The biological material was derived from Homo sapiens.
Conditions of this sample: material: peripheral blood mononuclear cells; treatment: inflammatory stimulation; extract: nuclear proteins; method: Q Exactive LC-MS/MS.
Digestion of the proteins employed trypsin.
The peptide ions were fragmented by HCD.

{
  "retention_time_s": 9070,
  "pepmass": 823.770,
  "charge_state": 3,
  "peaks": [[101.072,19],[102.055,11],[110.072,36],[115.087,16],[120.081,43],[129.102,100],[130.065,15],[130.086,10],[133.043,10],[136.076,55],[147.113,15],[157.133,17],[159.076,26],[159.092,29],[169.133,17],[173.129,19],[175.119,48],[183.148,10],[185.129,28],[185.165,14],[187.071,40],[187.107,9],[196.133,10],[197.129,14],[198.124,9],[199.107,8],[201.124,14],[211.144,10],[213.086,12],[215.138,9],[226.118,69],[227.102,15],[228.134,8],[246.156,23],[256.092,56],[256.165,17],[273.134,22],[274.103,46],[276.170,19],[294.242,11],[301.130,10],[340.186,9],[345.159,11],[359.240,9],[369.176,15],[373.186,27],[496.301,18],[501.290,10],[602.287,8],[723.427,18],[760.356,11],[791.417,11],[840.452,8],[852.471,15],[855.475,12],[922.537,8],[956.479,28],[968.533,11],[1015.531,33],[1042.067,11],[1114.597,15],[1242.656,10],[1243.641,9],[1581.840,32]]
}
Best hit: DASIPQFKPEIQVYENIHLAR via the M+1 peak (prob. 0.85)
Mods: none
Intensity explained: 65%
From protein: Lymphocyte antigen 6 complex locus protein G6f (LY6G6F, Q5SQ64)
Position in protein: 268-288
Organism: Homo sapiens
Neutral mass: 2468.288 Da (M+1 peak)
Order taken from the database: D1-A2, I4-F7, P9-I11, N16-I17
Explained peaks:
ion	m/z
Q immonium	101.072
E immonium	102.055
H immonium	110.072
F immonium	120.081
Y immonium	136.076
int(LA-CO)	157.133
a2	159.076
int(SI-CO)	173.129
y1	175.119
int(IP-CO)	183.148
int(LA)	185.129
b2	187.071
int(PQ-CO)	198.124
int(PE-CO)	199.107
int(SI)	201.124
int(IP)	211.144
int(PQ)	226.118
int(PE)	227.102
int(QV)	228.134
y2	246.156
b3-H2O	256.092
b3	274.103
int(FK)	276.170
int(PEI)	340.186
y3	359.240
b4-H2O	369.176
int(PQF)	373.186
y4	496.301
y6	723.427
y13^2	791.417
y7	852.471
y14^2	855.475
y8	1015.531
y9	1114.597
y10	1242.656
y13	1581.840